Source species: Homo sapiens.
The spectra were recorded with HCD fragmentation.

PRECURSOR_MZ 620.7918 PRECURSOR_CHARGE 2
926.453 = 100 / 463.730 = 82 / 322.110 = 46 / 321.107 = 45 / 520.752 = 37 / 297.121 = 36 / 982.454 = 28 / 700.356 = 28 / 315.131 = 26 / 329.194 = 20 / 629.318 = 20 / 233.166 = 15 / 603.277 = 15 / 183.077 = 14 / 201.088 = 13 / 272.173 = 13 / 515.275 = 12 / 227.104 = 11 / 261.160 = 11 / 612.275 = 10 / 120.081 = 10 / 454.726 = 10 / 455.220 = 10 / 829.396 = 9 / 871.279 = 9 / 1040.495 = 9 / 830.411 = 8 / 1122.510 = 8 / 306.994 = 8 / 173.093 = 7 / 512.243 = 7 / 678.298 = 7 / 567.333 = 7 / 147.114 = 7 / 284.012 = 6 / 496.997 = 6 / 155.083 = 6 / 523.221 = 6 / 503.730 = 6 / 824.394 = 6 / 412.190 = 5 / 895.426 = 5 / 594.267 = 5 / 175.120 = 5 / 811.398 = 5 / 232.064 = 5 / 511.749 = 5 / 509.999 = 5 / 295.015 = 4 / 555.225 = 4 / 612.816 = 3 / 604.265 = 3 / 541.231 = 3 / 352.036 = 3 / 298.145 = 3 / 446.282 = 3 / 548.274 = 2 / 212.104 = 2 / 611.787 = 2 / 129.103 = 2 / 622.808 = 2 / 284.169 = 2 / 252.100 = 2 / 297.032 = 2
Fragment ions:
int GP 155.08
a(2) 173.09
y(1) 175.12
b(2)-18 183.08
b(2) 201.09
int NP 212.10
int PE 227.10
y(2) 272.17
b(3)-18 297.12
b(3) 315.13
y(3) 329.19
y(8)-18^2+ 454.73
y(8)-17^2+ 455.22
y(8)^2+ 463.73
y(9)-18^2+ 511.75
y(9)-17^2+ 512.24
y(4) 515.28
y(9)^2+ 520.75
b(5)-18 523.22
b(5) 541.23
p-18^2+ 611.79
p-17^2+ 612.28
y(5) 629.32
y(6) 700.36
y(7) 829.40
y(8) 926.45
y(9) 1040.50
Candidate: Q[Deamidated]ANPEANWGPR
Posterior probability: 99%
PTMs: deamidation on Q1 | Explained intensity: 62% | Bond coverage: 9 of 10 | Protein match: tRNA (guanine(26)-N(2))-dimethyltransferase (TRMT1, Q9NXH9) | Protein positions: 552-562 | Protein's organism: Homo sapiens